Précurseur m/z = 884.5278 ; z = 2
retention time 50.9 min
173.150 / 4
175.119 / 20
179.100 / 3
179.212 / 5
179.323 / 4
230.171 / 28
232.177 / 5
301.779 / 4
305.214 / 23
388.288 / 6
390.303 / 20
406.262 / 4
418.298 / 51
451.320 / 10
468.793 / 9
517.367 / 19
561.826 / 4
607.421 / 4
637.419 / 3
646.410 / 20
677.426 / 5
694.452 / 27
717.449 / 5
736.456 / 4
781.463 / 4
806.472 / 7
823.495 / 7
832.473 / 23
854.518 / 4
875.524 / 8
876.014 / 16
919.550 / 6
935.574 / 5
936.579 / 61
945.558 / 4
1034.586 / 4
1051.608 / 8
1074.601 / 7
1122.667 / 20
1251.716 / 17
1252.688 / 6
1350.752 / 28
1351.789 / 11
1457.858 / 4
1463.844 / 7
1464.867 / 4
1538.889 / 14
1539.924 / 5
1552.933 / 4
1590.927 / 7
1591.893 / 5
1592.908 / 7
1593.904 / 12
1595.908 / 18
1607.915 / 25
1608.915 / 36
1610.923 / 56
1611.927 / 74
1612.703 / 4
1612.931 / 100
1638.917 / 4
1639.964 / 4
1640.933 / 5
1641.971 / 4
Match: [+304.2071]-LVEADIESK[+304.2071]R
Est. probability: 99%
Not ruled out: nothing close
Mods: a TMTpro tag on the N-terminus and a TMTpro tag on K9; Elemental formula: C65[13C]14H136N16[15N]4O24; Calculated monoisotopic mass: 1767.0387 Da; Intensity explained: 42%; Bond coverage: 9 of 9; Observed mass: 1767.041 Da; Order taken from the database: none
Annotated peaks: 175.119 [y_1], 305.214 [intact tag], 390.303 [a_1], 418.298 [b_1], 468.793 [y_5^2+], 517.367 [b_2], 561.826 [y_7^2+], 607.421 [y_2], 646.410 [b_3], 677.426 [y_3-NH3], 694.452 [y_3], 717.449 [b_4], 806.472 [y_4-NH3], 823.495 [y_4], 832.473 [b_5], 875.524 [precursor-H2O^2+], 876.014 [precursor-NH3^2+], 919.550 [y_5-NH3], 936.579 [y_5], 945.558 [b_6], 1034.586 [y_6-NH3], 1051.608 [y_6], 1074.601 [b_7], 1350.752 [y_9]

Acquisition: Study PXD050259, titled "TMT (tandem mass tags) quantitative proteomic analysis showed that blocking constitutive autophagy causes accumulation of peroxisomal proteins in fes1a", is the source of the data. Species sampled: Arabidopsis thaliana. Conditions of this sample: material: seedlings; medium: MS solid medium. Enzyme: trypsin. The fragmentation method was HCD, and the measurements were made on Q Exactive HF.